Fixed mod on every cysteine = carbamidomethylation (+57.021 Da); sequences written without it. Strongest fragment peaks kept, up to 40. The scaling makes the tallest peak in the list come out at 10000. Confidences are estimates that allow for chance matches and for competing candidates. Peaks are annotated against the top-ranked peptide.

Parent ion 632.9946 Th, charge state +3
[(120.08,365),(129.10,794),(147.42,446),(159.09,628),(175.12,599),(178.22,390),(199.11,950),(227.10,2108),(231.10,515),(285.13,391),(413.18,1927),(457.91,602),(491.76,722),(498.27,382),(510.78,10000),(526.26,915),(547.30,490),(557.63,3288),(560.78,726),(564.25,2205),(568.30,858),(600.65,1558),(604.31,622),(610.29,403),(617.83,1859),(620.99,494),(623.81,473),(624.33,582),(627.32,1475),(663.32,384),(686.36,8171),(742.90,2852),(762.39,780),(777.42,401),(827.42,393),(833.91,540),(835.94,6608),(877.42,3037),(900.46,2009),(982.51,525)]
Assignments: 120.08 -> F immonium, 159.09 -> W immonium, 175.12 -> y(1), 199.11 -> a(2), 227.10 -> b(2), 413.18 -> b(3), 498.27 -> a(4), 510.78 -> y(9)++, 526.26 -> b(4), 557.63 -> y(14)+++, 560.78 -> b(9)++, 568.30 -> y(10)++, 600.65 -> y(15)+++, 617.83 -> y(11)++, 627.32 -> prec-NH3+++, 663.32 -> b(5), 686.36 -> y(12)++, 742.90 -> y(13)++, 762.39 -> b(6), 777.42 -> y(7), 827.42 -> y(14)-NH3++, 835.94 -> y(14)++, 877.42 -> b(7), 900.46 -> y(15)++
Peptide matches: {"PEWIHVDSRPFASLSR": "99%"}
Modified residues: none | Calculated monoisotopic mass: 1895.9642 Da | Precursor mass error: -1.2 ppm | Precursor neutral mass: 1895.962 Da | Order not shown by the fragments: S8-R9, P10-S15

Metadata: Sample details: run type: standard. The data were collected using HCD fragmentation. Sample: chemically synthesised peptides.